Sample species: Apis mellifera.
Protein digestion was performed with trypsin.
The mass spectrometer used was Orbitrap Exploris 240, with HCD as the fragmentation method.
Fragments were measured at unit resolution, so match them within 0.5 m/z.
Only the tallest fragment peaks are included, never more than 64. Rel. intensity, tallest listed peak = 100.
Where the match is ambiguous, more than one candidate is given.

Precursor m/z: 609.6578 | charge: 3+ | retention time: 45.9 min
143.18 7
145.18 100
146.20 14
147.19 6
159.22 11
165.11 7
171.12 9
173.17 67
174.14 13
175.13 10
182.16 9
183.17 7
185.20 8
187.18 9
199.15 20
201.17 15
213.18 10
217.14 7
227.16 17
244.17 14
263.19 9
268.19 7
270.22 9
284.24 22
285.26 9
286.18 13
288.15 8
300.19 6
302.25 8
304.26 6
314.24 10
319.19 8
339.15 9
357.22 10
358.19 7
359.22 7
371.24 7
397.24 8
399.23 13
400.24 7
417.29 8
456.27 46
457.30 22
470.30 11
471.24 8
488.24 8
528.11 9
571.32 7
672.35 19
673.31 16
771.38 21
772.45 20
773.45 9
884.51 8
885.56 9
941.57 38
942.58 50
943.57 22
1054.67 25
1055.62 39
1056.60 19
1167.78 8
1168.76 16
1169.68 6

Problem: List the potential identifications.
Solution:
- TAADTSLILGIVTDHGSR (very high)

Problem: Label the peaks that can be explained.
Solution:
145.18: a2
173.17: b2
175.13: y1
244.17: b3
286.18: y5(2+)
319.19: y3
359.22: b4
456.27: y4
528.11: y10(2+)
571.32: y5
672.35: y6
771.38: y7
884.51: y8
941.57: y9
1054.67: y10
1167.78: y11

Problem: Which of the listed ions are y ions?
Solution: y1, y3, y4, y5, y6, y7, y8, y9, y10 and y11.